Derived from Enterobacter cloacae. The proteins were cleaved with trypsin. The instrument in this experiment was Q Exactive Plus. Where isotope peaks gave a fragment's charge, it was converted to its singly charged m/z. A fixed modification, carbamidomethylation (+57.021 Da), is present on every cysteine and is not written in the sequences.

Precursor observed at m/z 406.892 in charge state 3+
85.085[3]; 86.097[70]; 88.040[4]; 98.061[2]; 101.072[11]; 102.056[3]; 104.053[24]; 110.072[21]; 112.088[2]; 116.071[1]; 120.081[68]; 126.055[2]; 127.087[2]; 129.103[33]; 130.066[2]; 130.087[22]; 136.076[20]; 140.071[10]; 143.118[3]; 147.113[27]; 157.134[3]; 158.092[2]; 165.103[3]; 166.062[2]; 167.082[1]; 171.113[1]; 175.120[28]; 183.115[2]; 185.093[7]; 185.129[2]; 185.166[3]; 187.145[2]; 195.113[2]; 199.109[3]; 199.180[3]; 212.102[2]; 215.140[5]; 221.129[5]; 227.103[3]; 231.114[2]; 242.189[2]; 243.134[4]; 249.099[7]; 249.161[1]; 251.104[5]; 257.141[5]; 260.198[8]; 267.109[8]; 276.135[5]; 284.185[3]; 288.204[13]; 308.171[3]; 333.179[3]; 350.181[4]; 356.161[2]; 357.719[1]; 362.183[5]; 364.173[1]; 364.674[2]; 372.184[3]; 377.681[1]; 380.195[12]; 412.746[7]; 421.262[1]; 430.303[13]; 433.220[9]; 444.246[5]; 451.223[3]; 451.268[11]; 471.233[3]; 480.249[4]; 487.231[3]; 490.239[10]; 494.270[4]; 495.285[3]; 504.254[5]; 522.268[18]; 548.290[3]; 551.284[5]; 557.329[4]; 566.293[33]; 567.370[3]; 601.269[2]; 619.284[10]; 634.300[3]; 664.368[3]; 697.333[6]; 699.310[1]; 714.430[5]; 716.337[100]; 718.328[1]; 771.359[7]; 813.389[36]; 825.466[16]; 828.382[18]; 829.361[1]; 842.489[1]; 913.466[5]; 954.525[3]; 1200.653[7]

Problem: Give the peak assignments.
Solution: 86.097 (imm. L/I); 101.072 (a1); 110.072 (imm. H); 120.081 (imm. F); 129.103 (y1-18); 130.087 (y1-17); 147.113 (y1); 187.145 (y3^2); 212.102 (b2-18); 242.189 (y2-18); 260.198 (y2); 284.185 (y5^2); 308.171 (internal HGI); 357.719 (y6^2); 430.303 (y4); 471.233 (b8-18^2); 480.249 (b8^2); 487.231 (b4-18); 495.285 (y8^2); 567.370 (y5); 634.300 (b5-18); 714.430 (y6); 771.359 (b6-18); 825.466 (y7-17); 828.382 (b7-18); 829.361 (b7-17); 842.489 (y7)

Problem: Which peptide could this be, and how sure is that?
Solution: QTFQFHGILK
How sure: secure, 99%

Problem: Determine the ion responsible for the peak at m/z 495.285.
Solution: m/z 495.285 is due to y8^2, that is, the last 8 residues (FQFHGILK), charge 2+.

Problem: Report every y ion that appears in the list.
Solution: y1, y2, y3, y4, y5, y6, y7 and y8.